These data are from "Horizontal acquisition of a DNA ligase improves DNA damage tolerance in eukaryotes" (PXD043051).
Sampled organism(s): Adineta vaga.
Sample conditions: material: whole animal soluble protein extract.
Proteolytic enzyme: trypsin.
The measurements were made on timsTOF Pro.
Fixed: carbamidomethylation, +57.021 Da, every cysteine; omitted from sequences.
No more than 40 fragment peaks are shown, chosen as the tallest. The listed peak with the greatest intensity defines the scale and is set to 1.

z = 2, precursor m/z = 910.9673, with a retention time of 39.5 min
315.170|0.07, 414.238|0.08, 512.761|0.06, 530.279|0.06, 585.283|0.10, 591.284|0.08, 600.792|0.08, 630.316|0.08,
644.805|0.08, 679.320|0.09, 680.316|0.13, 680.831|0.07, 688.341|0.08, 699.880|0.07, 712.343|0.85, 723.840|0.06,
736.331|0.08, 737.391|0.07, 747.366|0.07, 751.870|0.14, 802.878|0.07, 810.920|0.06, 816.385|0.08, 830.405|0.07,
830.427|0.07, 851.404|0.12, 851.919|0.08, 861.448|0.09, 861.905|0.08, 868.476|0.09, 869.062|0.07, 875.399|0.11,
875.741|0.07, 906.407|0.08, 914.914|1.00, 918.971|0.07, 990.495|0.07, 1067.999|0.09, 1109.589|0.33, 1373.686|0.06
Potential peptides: {"FAEQHVPGSPFHVNVR": "low"}
Observed mass: 1819.920 Da
Fragment matches:
y7 868.476
y10 1109.589
y13++ 737.391
b6 712.343